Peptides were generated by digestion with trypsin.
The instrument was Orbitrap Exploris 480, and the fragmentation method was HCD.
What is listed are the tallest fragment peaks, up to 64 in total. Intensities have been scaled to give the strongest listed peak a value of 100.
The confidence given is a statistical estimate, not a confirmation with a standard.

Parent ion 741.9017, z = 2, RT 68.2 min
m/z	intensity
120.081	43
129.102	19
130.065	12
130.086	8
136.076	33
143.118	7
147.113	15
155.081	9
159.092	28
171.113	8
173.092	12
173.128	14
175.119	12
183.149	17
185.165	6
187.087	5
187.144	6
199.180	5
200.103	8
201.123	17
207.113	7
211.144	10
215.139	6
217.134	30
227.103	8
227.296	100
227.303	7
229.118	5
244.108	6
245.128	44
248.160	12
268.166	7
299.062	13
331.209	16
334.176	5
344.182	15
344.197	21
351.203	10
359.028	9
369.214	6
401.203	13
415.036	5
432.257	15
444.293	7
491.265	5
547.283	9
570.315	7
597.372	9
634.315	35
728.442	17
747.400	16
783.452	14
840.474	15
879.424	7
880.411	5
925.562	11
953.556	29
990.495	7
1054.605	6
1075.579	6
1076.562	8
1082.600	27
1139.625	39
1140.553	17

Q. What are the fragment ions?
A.
344.182	y3 +PID
401.203	y4 +G
597.372	b5
783.452	b6 +W
840.474	b7 +G
953.556	b8 +I
1082.600	b9 +E
1139.625	b10 +G
570.315	b10²⁺
229.118	y2-H2O
199.180	a2
925.562	a8
1054.605	a9
268.166	internal GPI
159.092	immonium W

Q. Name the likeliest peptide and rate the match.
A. LIRDVWGIEGPID
Posterior probability: 99%
Lower-ranked matches: none

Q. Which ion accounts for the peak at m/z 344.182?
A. Identity of m/z 344.182: y3 - the last 3 residues (PID), charge 1+.

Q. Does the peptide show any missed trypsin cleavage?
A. The enzyme failed to cut after R3, giving a count of 1.

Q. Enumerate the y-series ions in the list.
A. y3 and y4.